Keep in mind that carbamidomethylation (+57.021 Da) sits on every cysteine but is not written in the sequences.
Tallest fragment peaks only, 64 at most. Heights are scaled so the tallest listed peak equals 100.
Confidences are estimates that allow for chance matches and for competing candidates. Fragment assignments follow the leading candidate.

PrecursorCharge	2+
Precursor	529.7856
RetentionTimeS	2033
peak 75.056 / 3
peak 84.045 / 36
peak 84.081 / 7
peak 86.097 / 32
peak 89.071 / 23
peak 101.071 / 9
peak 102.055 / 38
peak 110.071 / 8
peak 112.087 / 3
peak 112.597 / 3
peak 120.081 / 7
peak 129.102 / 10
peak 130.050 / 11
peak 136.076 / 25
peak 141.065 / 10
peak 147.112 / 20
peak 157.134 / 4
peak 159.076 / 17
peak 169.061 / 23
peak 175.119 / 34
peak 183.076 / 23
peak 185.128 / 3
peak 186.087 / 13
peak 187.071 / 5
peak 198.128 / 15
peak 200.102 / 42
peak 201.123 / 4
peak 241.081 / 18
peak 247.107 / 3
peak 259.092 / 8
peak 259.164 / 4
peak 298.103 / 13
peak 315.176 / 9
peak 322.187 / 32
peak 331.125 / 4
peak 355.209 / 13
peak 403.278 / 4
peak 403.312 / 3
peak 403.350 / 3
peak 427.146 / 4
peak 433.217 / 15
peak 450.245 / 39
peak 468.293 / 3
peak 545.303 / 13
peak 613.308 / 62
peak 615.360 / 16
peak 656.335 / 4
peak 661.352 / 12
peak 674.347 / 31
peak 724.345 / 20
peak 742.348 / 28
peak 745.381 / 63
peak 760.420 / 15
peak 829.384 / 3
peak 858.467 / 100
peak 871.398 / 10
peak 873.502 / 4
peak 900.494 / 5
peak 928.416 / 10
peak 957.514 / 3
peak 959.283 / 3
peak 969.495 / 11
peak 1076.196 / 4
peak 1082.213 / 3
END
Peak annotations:
mz,ion
147.112,y1
355.209,y3
468.293,y4
615.360,y5
900.494,y8
957.514,y9
159.076,b2
331.125,b4
129.102,y1-H2O
201.123,y2-NH3
141.065,b2-H2O
84.081,imm(K-NH3)
86.097,imm(L/I)
110.071,imm(H)
120.081,imm(F)
Plausible peptides:
- TGGDIFIHAK: 0.90
Modifications: none; Precursor mass error: +0.9 ppm; Share of listed intensity explained: 16%; Cleavages seen: 7 of 9; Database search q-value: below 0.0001; Residues the ladder does not order: G3-D4, H8-A9
Another precursor seems to contribute: EGEEYQFR/2 at m/z 529.23, with y1 175.119, b2 187.071, y2 322.187, y3 450.245, y4 613.308, y5 742.348, y6 871.398, y7 928.416

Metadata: Sample species: Schistosoma mansoni. The sample: material: esophageal fragment of adult worm; time: adult, 45 days after mouse infection. The protein sample was treated with trypsin for digestion. Analysis was carried out on Q Exactive HF.